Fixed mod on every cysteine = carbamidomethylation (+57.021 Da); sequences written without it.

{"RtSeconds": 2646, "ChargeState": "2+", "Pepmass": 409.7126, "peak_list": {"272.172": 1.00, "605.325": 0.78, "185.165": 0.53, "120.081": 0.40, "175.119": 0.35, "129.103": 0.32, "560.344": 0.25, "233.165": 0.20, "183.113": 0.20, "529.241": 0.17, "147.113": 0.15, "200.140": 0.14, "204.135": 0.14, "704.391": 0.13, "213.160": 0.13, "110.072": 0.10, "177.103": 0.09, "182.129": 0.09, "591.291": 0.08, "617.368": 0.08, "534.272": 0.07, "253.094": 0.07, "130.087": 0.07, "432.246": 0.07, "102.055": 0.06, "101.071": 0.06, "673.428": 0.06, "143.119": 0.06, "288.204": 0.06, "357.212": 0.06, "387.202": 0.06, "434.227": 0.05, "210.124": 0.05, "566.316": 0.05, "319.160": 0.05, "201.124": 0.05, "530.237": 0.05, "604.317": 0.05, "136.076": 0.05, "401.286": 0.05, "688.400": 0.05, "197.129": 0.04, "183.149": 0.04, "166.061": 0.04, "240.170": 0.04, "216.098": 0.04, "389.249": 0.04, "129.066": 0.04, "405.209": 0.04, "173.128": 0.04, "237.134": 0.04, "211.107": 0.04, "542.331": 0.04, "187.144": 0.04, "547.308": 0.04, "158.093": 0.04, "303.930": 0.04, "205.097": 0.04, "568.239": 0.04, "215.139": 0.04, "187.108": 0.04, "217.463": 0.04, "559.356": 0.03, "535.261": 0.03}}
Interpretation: QVGFDPR (0.99)
PTMs: none
Molecular formula: C36H55N11O11
Error: +2.9 ppm
Matched intensity: 33%
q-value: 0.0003
Protein: Beta-1,4 N-acetylgalactosaminyltransferase 1 (B4galnt1, Q09200)
Location: 448-454
Organism: Mus musculus
Precursor neutral mass: 817.411 Da
Stretches of unproven order: Q1-V2
Matched peaks: 175.119 y1 | 272.172 y2 | 387.202 y3 | 534.272 y4 | 591.291 y5 | 158.093 y1-NH3 | 210.124 b2-H2O | 211.107 b2-NH3 | 529.241 b5-H2O | 101.071 a1 | 200.140 a2 | 120.081 imm. F

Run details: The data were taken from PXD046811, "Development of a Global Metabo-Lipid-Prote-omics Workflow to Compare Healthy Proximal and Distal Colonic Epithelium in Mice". Sample origin: Mus musculus. Proximal and distal colonic epithelium of healthy wild-type mice were compared using a combined metabolomics, lipidomics and proteomics workflow. Each colon region was sampled from four mice in three biopsies each. The proteomics data are label-free. Experimental condition: genotype: wild type; health: healthy. Peptides were generated by digestion with trypsin. These are HCD spectra acquired on Q Exactive HF-X.